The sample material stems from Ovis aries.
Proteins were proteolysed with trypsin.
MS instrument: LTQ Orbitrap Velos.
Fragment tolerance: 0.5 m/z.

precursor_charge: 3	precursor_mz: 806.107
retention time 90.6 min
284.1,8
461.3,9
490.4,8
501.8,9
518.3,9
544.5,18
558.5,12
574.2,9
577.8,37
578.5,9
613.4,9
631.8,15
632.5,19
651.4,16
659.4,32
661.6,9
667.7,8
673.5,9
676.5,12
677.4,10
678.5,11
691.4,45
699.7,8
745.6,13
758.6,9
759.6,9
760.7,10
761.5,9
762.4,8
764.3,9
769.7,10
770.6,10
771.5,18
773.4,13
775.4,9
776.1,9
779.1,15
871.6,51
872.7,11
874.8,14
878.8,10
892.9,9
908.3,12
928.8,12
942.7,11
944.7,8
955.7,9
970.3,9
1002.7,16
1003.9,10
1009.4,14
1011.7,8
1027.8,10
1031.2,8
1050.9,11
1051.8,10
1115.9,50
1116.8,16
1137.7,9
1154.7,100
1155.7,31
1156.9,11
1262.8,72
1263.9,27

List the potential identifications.
AYAALAALEKLFPDAPLSLEANK
P(correct): 99%

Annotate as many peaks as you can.
mz,ion
461.3,y(4)
490.4,b(5)
501.8,b(10)^2+
558.5,b(11)^2+
577.8,y(11)^2+
632.5,b(7)
651.4,y(12)^2+
661.6,y(6)
699.7,y(13)-NH3^2+
745.6,b(8)
871.6,y(8)
872.7,y(8) isotope
878.8,b(17)^2+
928.8,y(17)^2+
942.7,y(9)
1002.7,b(10)
1003.9,b(10) isotope
1115.9,b(11)
1116.8,b(11) isotope
1137.7,y(11)-NH3
1154.7,y(11)
1155.7,y(11) isotope
1262.8,b(12)
1263.9,b(12) isotope

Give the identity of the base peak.
At m/z 1154.7: y(11), corresponding to the last 11 residues (PDAPLSLEANK), charge 1+.

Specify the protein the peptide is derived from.
Interleukin enhancer binding factor 3 (ILF3, A0AC11B2A5), residues 582 to 604.

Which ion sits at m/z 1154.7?
m/z: 1154.7 | Ion: y(11) | Description: the last 11 residues (PDAPLSLEANK), charge 1+